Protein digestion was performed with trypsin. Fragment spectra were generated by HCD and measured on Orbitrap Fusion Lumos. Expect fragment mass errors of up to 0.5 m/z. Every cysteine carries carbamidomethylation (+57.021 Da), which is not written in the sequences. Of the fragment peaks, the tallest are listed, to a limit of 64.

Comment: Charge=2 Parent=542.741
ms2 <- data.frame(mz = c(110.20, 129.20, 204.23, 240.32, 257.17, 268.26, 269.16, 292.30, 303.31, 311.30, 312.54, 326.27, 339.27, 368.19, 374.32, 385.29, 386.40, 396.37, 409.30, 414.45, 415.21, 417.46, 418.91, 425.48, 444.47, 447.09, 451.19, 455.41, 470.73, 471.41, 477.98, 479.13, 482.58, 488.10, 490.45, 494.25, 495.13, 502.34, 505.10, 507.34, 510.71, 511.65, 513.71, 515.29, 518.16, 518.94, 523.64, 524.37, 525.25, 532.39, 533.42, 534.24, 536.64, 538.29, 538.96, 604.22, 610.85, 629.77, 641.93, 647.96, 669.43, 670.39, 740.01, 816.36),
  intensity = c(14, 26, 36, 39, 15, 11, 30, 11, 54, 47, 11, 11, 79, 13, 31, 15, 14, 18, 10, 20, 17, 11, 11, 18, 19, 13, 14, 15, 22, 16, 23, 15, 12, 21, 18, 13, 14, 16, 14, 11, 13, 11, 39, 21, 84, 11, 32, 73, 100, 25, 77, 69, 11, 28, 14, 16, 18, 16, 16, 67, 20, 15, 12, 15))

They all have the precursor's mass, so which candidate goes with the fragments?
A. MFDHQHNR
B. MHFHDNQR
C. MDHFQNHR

MHFHDNQR (B). Looking at matched b and y ions, we get 1 for A, 7 for B and 2 for C.

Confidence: 95%
Annotated peaks:
* 303.31 = y2
* 417.46 = y3
* 532.39 = y4
* 669.43 = y5
* 816.36 = y6
* 269.16 = b2
* 533.42 = precursor-H2O(2+)
* 110.20 = immonium H